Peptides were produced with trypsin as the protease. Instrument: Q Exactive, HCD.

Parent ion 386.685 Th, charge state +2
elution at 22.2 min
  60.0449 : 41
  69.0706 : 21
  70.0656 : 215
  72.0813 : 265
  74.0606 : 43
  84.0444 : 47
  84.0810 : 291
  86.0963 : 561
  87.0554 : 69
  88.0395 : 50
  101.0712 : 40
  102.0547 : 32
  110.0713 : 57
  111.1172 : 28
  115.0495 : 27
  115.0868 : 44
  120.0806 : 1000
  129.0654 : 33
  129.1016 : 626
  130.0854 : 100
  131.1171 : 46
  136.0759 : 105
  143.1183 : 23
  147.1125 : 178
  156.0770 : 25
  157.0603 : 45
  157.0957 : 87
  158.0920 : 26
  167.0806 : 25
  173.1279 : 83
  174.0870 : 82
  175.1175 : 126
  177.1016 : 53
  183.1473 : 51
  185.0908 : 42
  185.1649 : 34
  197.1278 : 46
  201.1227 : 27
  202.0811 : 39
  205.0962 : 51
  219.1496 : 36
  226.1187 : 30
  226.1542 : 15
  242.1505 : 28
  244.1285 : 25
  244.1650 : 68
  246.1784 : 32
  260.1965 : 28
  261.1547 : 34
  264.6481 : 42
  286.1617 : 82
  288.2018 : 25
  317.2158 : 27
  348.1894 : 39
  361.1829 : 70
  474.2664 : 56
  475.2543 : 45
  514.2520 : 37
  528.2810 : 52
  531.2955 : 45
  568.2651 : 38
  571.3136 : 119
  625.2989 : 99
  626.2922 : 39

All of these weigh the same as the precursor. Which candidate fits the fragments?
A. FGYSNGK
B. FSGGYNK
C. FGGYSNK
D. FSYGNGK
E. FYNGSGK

Chosen: C (FGGYSNK).

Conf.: secure, 99%
Matched peaks:
* 147.1125 = y1
* 261.1547 = y2
* 348.1894 = y3
* 568.2651 = y5
* 625.2989 = y6
* 205.0962 = b2
* 129.1016 = y1-H2O
* 130.0854 = y1-NH3
* 244.1285 = y2-NH3
* 177.1016 = a2
* 60.0449 = imm(S)
* 84.0810 = imm(K-NH3)
* 87.0554 = imm(N)
* 120.0806 = imm(F)
* 136.0759 = imm(Y)